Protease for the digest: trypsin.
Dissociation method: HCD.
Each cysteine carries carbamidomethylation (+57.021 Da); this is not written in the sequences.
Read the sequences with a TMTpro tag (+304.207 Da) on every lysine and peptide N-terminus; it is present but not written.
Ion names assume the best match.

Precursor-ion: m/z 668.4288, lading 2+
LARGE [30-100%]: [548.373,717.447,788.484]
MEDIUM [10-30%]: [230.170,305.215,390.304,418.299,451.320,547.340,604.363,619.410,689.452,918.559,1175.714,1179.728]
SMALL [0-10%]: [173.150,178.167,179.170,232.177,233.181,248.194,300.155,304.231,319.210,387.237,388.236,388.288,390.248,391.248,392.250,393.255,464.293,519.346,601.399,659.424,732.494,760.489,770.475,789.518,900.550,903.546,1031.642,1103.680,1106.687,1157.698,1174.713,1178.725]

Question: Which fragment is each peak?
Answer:
| m/z | ion |
|---|---|
| 451.320 | y(1) |
| 548.373 | y(2) |
| 619.410 | y(3) |
| 732.494 | y(4) |
| 789.518 | y(5) |
| 918.559 | y(6) |
| 418.299 | b(1) |
| 547.340 | b(2) |
| 604.363 | b(3) |
| 717.447 | b(4) |
| 788.484 | b(5) |
| 601.399 | y(3)-18 |
| 900.550 | y(6)-18 |
| 770.475 | b(5)-18 |
| 390.304 | a(1) |
| 519.346 | a(2) |
| 689.452 | a(4) |
| 760.489 | a(5) |
| 659.424 | precursor-18^2+ |
| 300.155 | int EGL |
| 305.215 | intact tag |

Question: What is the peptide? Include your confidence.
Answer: IEGLAPK
Estimated probability: 99%
Alternative assignments: nothing close

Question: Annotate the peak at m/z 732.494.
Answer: The ion at m/z 732.494 is y(4), corresponding to the last 4 residues (LAPK), charge 1+.

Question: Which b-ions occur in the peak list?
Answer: b1, b2, b3, b4 and b5.